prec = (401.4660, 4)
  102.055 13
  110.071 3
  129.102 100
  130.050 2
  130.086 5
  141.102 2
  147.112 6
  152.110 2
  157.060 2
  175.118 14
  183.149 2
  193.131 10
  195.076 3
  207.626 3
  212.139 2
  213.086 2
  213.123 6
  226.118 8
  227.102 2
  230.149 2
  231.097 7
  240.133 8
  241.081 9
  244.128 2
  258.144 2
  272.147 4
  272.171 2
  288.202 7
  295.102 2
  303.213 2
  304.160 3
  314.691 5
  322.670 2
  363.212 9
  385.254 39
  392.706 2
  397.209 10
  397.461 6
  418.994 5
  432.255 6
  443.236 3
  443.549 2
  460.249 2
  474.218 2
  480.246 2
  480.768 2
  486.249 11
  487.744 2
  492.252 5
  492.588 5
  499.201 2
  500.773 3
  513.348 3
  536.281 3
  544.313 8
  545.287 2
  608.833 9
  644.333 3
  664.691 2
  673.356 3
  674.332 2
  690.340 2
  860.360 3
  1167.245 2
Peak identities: y1+ +K 147.112, y2+ +R 303.213, y2++ 152.110, y3+ +E 432.255, y5+ +EE 690.340, y8++ +LRK 544.313, y8+++ 363.212, y9++ +E 608.833, y10++ +E 673.356, y11+++ +E 492.252, b2+ +KE 258.144, b11+++ 486.249, y1-H2O+ 129.102, y1-NH3+ 130.086, y3-H2O++ 207.626, y4-H2O++ 272.147, b2-H2O+ 240.133, b4-NH3+ 499.201, a2+ 230.149, prec-NH3++++ 397.209, imm(E) 102.055, prec-NH3++++ 13C 397.461, y11+++ 13C 492.588
Peptide: KEEELRKEEERK - secure, 99%
Molecular formula: C66H115N21O25; Mass error: -1.5 ppm; Share of listed intensity explained: 56%; Protein: Drebrin (DBN1, Q16643); Residues: 186-197; Residues whose order the peaks leave open: L5-K7

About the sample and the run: Taxonomy: Homo sapiens. Recorded for this sample: method: strong cation exchange fractionation; extract: strong cation exchange peptide fraction; fraction: SCX fraction 5. The enzyme used for digestion was trypsin. Fragmented using HCD.